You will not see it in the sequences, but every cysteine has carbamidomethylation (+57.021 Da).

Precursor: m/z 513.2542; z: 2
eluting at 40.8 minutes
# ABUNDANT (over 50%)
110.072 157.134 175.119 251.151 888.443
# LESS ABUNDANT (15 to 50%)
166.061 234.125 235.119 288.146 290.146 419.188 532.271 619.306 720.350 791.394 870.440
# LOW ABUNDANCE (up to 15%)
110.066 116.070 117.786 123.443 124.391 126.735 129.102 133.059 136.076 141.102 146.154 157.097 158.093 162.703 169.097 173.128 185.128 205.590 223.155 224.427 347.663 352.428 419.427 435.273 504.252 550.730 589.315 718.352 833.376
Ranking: {"HPATSLEDR": "99%"}
Mods: none
Theoretical neutral mass: 1024.4938 Da
Mass error: +0.1 ppm
Organism: Homo sapiens
Explained peaks: 110.072: Imm-H; 141.102: int PA-CO; 158.093: y1-NH3; 169.097: int PA; 175.119: y1; 235.119: b2; 288.146: b3-H2O; 290.146: y2; 419.188: y3; 504.252: prec-H2O^2; 532.271: y4; 589.315: b6-H2O; 619.306: y5; 718.352: b7-H2O; 720.350: y6; 791.394: y7; 833.376: b8-H2O; 870.440: y8-H2O; 888.443: y8

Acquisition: Derived from Homo sapiens. Which fragmentation method? HCD.